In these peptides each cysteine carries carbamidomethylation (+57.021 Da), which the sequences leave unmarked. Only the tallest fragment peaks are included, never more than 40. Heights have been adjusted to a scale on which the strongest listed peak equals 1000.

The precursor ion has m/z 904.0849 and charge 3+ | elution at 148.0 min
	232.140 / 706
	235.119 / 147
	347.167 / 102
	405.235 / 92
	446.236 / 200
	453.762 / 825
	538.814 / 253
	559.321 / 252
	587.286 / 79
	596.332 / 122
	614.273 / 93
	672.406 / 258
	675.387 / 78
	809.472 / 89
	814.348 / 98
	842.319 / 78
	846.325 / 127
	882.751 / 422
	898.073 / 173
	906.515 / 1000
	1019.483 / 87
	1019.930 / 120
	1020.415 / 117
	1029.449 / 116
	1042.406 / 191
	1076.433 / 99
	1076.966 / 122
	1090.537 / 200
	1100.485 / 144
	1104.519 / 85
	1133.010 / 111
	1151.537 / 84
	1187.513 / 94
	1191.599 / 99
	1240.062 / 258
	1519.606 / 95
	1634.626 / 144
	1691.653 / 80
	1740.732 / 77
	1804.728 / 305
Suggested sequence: ARFEM(ox)YSQASCGDDGLPHLIVDGR
Match probability: 99%
Modifications: oxidation on M5
Molecular formula: C114H176N34O39S2
Share of listed intensity explained: 83%
Residues whose order the peaks leave open: A1-Y6, S7-Q8, C11-D13, G23-R24
Marked peaks:
	232.140 / 706 <y2>
	235.119 / 147 <PH internal>
	347.167 / 102 <y3>
	405.235 / 92 <y7++>
	446.236 / 200 <y4>
	453.762 / 825 <y8++>
	538.814 / 253 <y10++>
	559.321 / 252 <y5>
	587.286 / 79 <?>
	596.332 / 122 <y11++>
	614.273 / 93 <?>
	672.406 / 258 <y6>
	675.387 / 78 <PHLIVD internal>
	809.472 / 89 <y7>
	814.348 / 98 <b6>
	842.319 / 78 <?>
	846.325 / 127 <b15++>
	882.751 / 422 <precursor-CH4SO+++>
	898.073 / 173 <precursor-H2O+++>
	906.515 / 1000 <y8>
	1019.483 / 87 <?>
	1019.930 / 120 <b18++>
	1020.415 / 117 <?>
	1029.449 / 116 <b8>
	1042.406 / 191 <?>
	1076.433 / 99 <?>
	1076.966 / 122 <?>
	1090.537 / 200 <?>
	1100.485 / 144 <b9>
	1104.519 / 85 <?>
	1133.010 / 111 <b20++>
	1151.537 / 84 <?>
	1187.513 / 94 <b10>
	1191.599 / 99 <?>
	1240.062 / 258 <b22++>
	1519.606 / 95 <b13>
	1634.626 / 144 <b14>
	1691.653 / 80 <b15>
	1740.732 / 77 <b16-CH4SO>
	1804.728 / 305 <b16>

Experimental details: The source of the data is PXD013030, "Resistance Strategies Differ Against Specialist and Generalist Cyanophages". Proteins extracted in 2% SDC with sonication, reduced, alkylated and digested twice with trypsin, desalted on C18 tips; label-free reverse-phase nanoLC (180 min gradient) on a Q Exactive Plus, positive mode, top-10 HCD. Sample conditions: organism: Synechococcus; treatment: cyanophage infection. Proteins were subjected to digestion with trypsin. Precursors were fragmented using HCD.